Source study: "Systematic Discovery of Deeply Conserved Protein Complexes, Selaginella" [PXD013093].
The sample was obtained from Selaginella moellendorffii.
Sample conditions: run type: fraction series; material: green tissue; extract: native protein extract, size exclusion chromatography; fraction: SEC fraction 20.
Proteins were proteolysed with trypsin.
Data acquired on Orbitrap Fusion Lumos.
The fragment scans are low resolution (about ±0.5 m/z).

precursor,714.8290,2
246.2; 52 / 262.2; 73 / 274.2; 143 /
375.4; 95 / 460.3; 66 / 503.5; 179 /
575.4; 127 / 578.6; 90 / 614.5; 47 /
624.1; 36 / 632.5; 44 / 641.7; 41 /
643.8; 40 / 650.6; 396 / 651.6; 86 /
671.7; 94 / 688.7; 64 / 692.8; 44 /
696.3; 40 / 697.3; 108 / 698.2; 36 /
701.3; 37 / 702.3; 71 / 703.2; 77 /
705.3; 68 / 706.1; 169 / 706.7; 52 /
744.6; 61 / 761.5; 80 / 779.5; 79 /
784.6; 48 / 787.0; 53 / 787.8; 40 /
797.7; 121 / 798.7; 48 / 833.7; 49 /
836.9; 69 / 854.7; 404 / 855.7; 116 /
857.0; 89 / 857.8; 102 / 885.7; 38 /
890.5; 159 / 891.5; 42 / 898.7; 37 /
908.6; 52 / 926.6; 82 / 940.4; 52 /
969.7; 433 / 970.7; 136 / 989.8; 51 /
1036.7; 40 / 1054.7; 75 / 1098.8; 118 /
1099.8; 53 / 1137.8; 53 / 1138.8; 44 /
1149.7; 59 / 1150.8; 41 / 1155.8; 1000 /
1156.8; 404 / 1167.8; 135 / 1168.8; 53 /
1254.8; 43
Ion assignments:
262.2  y2
274.2  b2
375.4  y3
460.3  b4
503.5  y4
575.4  b5
578.6  y10^2
614.5  b6-H2O
650.6  y5
651.6  y5 13C
671.7  y11^2
706.1  parent-H2O^2
761.5  b7-H2O
779.5  b7
797.7  y6
798.7  y6 13C
854.7  y7
855.7  y7 13C
908.6  b8-H2O
926.6  b8
969.7  y8
970.7  y8 13C
1036.7  b9-H2O
1054.7  b9
1098.8  y9
1099.8  y9 13C
1137.8  y10-H2O
1149.7  b10-H2O
1155.8  y10
1156.8  y10 13C
1167.8  b10
1168.8  b10 13C
1254.8  b11
Peptide candidates:
1. SWGEDGFFQISR (confident, 99%)
Modified residues: none | Share of listed intensity explained: 74% | Bonds covered: 11 of 11 | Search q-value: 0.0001 | Observed mass: 1427.643 Da | Stretches of unproven order: none